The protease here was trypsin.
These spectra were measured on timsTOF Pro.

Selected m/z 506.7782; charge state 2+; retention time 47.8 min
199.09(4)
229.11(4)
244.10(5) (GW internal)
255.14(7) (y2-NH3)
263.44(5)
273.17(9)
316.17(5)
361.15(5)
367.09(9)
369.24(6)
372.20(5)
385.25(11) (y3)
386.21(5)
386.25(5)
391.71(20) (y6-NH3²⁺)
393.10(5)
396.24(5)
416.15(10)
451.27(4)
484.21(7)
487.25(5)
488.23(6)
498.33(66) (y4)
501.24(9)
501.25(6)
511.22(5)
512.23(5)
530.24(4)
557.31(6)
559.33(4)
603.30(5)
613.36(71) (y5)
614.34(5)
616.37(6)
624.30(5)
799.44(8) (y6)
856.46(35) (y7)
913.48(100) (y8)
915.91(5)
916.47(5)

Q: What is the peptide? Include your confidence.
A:
1. VGGWDLLPR (99%)

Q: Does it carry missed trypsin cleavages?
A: It has none.

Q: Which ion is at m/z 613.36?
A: m/z 613.36 is identified as y5, representing the last 5 residues (DLLPR), charge 1+.